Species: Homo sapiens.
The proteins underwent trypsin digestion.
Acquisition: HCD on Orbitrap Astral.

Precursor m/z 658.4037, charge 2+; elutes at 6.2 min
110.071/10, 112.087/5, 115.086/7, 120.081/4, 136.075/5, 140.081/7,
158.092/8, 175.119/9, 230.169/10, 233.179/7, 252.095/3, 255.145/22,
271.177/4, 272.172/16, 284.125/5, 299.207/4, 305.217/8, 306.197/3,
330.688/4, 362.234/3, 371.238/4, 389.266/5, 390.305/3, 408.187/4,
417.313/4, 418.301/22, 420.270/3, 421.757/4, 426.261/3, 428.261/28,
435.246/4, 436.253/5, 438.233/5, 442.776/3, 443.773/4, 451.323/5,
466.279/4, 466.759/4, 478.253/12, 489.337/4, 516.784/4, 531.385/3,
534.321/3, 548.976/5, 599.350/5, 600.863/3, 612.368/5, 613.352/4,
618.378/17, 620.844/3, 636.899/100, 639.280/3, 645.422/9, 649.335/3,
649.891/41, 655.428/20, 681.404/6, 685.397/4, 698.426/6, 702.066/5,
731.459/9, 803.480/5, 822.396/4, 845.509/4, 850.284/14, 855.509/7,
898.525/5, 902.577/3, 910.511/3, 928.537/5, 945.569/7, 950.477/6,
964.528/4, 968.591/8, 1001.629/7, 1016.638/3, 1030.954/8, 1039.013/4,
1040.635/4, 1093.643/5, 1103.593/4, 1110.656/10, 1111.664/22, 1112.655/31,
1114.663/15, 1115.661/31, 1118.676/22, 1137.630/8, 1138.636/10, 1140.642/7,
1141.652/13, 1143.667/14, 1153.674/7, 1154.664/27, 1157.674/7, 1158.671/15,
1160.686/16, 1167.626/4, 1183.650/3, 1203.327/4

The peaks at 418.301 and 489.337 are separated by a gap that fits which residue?
The observed gap, 71.036, agrees with the residue mass of alanine (A), 71.037.

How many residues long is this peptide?
Length: 9 residues.

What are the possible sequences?
  (tmtpro)-LAELR(cit)GVPR	90%

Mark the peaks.
m/z 175.119: y1
m/z 272.172: y2
m/z 371.238: y3
m/z 428.261: y4
m/z 698.426: y6
m/z 418.301: b1
m/z 489.337: b2
m/z 618.378: b3
m/z 731.459: b4
m/z 945.569: b6
m/z 158.092: y1-NH3
m/z 255.145: y2-NH3
m/z 681.404: y6-NH3
m/z 928.537: b6-NH3
m/z 390.305: a1
m/z 649.891: precursor-NH3++
m/z 112.087: immonium R-NH3
m/z 305.217: intact tag

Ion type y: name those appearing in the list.
y1, y2, y3, y4 and y6.

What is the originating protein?
Dihydropyrimidinase-related protein 2 (DPYSL2, Q16555), residues 488 to 496.

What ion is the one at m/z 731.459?
The peak at m/z 731.459 belongs to b4, i.e. the first 4 residues (LAEL), charge 1+.